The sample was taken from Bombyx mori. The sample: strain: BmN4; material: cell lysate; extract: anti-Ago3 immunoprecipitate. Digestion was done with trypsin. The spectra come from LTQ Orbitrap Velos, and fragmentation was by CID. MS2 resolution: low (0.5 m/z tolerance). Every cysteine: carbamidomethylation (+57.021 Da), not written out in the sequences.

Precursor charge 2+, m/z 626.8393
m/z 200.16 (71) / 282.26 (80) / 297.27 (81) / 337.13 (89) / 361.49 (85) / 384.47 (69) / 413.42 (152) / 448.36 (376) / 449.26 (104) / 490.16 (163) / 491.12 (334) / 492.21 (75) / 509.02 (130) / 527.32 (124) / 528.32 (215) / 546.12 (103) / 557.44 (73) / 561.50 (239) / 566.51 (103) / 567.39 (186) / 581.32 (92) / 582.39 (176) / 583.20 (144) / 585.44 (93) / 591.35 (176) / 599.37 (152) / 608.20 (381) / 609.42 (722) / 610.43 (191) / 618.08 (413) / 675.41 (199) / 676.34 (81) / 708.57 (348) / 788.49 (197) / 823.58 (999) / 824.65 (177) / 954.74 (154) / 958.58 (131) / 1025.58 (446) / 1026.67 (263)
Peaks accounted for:
y3: 361.49
y4: 448.36
y5: 561.50
y6: 708.57
y7: 823.58
y8: 954.74
y9: 1025.58
b3-NH3: 282.26
b4-NH3: 413.42
b5-H2O: 527.32
b5-NH3: 528.32
b6-NH3: 675.41
b7-NH3: 788.49
a2: 200.16
precursor-H2O++: 618.08
y4 iso1: 449.26
b6-NH3 iso1: 676.34
y7 iso1: 824.65
y9 iso1: 1026.67
Match: QVAMDFLSTLK
Assignment confidence: secure, 99%
Mods: none
Monoisotopic mass: 1251.6533 Da
Error: +8.6 ppm
Intensity explained: 56%
Measured neutral mass: 1251.664 Da
Order not shown by the fragments: Q1-V2, T9-K11